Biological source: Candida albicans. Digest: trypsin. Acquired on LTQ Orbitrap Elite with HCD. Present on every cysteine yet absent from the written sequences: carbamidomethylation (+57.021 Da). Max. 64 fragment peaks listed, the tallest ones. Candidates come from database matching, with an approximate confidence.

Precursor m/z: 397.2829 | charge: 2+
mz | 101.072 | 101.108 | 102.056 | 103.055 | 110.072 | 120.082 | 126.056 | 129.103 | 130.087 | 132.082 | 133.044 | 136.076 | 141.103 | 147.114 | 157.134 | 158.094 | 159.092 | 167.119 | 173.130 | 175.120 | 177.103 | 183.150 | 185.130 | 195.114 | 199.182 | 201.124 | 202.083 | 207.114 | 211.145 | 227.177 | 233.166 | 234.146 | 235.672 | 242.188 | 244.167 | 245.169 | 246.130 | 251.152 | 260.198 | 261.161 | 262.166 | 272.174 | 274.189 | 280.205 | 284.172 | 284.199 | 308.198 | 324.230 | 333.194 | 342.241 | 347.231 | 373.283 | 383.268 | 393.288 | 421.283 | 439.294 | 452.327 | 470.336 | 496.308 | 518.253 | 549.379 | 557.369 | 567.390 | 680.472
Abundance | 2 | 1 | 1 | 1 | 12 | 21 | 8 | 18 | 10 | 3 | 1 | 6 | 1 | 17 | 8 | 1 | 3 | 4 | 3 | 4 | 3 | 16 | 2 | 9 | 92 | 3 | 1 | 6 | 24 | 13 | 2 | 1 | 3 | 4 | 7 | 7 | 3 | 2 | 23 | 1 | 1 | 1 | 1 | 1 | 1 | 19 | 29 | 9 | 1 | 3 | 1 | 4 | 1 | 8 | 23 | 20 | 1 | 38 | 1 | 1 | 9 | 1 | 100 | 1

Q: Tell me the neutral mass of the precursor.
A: The value is 792.551 Da, the product of (m/z − 1.00728) and 2.

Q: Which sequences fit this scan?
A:
1. IIPPILK - 99%

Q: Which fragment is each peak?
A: 147.114 (y1), 260.198 (y2), 373.283 (y3), 470.336 (y4), 235.672 (y4²⁺), 567.390 (y5), 284.199 (y5²⁺), 680.472 (y6), 227.177 (b2), 324.230 (b3), 421.283 (b4), 129.103 (y1-H2O), 130.087 (y1-NH3), 242.188 (y2-H2O), 452.327 (y4-H2O), 199.182 (a2), 393.288 (a4), 167.119 (internal-PP-CO), 183.150 (internal-IP-CO), 195.114 (internal-PP), 211.145 (internal-IP), 308.198 (internal-IPP), 101.108 (immonium K)

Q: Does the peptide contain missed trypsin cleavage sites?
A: No.